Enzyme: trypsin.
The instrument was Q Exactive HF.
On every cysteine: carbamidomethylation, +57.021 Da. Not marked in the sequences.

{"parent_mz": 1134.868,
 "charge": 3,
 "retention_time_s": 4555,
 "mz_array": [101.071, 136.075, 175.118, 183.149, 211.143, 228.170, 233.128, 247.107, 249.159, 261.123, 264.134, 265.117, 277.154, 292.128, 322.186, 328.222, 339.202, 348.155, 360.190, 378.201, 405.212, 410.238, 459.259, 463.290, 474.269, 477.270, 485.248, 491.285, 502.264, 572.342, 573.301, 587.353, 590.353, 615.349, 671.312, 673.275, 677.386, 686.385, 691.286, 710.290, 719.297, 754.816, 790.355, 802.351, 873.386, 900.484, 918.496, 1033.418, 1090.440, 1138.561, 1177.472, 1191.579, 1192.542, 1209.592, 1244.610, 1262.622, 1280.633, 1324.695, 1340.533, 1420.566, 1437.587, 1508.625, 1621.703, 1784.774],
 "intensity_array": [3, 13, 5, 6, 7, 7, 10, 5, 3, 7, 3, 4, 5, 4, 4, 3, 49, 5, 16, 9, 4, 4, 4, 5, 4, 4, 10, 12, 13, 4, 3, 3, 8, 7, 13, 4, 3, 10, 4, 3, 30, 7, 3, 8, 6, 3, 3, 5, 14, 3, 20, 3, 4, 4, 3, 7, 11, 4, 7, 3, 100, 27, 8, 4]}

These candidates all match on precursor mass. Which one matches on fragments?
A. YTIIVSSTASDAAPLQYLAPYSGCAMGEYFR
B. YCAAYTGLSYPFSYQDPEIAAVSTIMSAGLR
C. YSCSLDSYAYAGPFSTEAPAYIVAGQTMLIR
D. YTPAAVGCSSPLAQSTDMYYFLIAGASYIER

A, that is, YTIIVSSTASDAAPLQYLAPYSGCAMGEYFR.

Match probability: 0.99
Fragment annotation: 101.071 -> imm Q, 136.075 -> imm Y, 175.118 -> y1, 183.149 -> int PL-CO, 211.143 -> int PL, 233.128 -> int PY-CO, 247.107 -> b2-H2O, 249.159 -> int YL-CO, 261.123 -> int PY, 264.134 -> int QY-CO, 265.117 -> b2, 277.154 -> int YL, 292.128 -> int QY, 322.186 -> y2, 328.222 -> int TII, 339.202 -> int PLQ, 348.155 -> int PYS, 360.190 -> b3-H2O, 378.201 -> b3, 405.212 -> int LQY, 410.238 -> int APLQ, 463.290 -> a4, 485.248 -> y3, 491.285 -> b4, 502.264 -> int PLQY, 572.342 -> b5-H2O, 590.353 -> b5, 615.349 -> int PLQYL, 671.312 -> y5, 677.386 -> b6, 686.385 -> int PLQYLA, 710.290 -> y12-H2O 2+, 719.297 -> y12 2+, 754.816 -> y13 2+, 802.351 -> y6, 873.386 -> y7, 918.496 -> b9-H2O, 1033.418 -> y8, 1090.440 -> y9, 1138.561 -> b11, 1177.472 -> y10, 1191.579 -> b12-H2O, 1209.592 -> b12, 1262.622 -> b13-H2O, 1280.633 -> b13, 1340.533 -> y11, 1420.566 -> y12-NH3, 1437.587 -> y12, 1508.625 -> y13, 1621.703 -> y14, 1784.774 -> y15